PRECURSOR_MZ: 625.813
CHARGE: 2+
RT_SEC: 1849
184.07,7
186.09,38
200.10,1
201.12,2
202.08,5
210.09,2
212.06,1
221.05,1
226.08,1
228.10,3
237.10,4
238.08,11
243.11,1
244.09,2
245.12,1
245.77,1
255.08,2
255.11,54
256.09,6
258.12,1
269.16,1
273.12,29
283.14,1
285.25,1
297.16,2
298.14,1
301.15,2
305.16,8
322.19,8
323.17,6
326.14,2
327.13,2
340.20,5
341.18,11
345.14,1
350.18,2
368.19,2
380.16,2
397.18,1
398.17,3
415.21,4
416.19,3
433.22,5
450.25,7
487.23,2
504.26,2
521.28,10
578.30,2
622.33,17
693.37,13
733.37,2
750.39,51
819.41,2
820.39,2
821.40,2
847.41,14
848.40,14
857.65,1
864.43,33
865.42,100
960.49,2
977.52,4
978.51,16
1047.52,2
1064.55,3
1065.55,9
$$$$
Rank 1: ANSIN(deam)GATAQFR, 90% / ANSINGATAQFR at M+1, 10%
The extra dalton could be deamidation or an isotope peak.
Calculated mass: 1249.6051 Da | Bond coverage: 9 of 11 | Protein: Flagellum targeting protein kharon1 (LMXM_36_5850, E9AU20) | Location: 156-167 | Organism: Leishmania mexicana | Observed mass: 1249.611 Da
Peak labels for the first candidate:
184.07	int(NS-H2O)
186.09	b2
200.10	int(AQ)
201.12	int(SI)
202.08	int(NS)
244.09	int(N(deam)GA)
245.12	a3
255.11	b3-H2O
256.09	b3-NH3
273.12	b3
283.14	int(TAQ-H2O)
301.15	int(TAQ)
305.16	y2-NH3
322.19	y2
345.14	int(N(deam)GAT)
368.19	b4-H2O
450.25	y3
504.26	y4-NH3
521.28	y4
622.33	y5
693.37	y6
733.37	y7-NH3
750.39	y7
847.41	y8-H2O
848.40	y8-NH3
865.42	y8
960.49	y9-H2O
978.51	y9
1047.52	y10-H2O

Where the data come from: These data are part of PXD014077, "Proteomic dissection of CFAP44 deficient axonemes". organism=Leishmania mexicana MHOM/GT/2001/U1103. Sample details: strain: MHOM/GT/2001/U1103 Cas9 T7; material: flagellar skeletons (axonemes) of promastigotes; genotype: parental (Cas9 T7); extract: detergent- and salt-insoluble flagellar skeleton fraction. Enzymatic digestion was performed using trypsin. MS instrument: Q Exactive | fragmentation: HCD.